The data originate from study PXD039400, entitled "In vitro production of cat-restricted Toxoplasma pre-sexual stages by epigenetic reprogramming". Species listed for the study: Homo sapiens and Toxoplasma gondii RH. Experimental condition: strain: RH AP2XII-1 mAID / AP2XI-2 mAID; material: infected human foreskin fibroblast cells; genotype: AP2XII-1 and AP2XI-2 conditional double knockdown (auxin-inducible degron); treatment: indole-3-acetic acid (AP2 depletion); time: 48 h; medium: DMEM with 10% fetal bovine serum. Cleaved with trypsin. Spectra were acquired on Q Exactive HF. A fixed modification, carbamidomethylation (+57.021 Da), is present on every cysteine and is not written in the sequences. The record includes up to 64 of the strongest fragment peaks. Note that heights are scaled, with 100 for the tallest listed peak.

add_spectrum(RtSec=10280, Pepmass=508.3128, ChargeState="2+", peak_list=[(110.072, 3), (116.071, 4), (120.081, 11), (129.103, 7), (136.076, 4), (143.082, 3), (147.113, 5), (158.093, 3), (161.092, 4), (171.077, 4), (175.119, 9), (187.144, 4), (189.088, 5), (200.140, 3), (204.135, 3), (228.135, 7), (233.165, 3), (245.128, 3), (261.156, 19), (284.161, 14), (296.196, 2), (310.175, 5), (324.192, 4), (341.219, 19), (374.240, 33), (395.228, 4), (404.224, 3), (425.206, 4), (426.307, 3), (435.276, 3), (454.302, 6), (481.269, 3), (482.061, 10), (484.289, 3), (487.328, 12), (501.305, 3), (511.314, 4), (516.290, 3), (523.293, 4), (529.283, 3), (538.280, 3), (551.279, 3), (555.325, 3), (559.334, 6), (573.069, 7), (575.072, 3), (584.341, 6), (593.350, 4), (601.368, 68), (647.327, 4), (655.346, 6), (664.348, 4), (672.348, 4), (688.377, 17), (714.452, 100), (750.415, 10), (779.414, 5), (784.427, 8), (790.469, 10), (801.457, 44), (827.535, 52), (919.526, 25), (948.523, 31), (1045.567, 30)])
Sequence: STLLNILGGK
Match confidence: 99%
Alternative assignments: none
Modified residues: none
Precursor mass error: +3.6 ppm
Cleavages seen: 8 of 9
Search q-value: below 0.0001
Order not shown by the fragments: S1-T2
Ion assignments:
* 714.452 = y7
* 601.368 = y6
* 827.535 = y8
* 374.240 = y4
* 261.156 = y3
* 341.219 = internal-LLN
* 284.161 = b3-H2O
* 487.328 = y5
* 228.135 = internal-LN
* 129.103 = y1-H2O
* 454.302 = internal-LLNI
* 584.341 = y6-NH3
* 189.088 = b2
* 147.113 = y1
* 161.092 = a2
* 171.077 = b2-H2O
* 200.140 = internal-LN-CO
* 204.135 = y2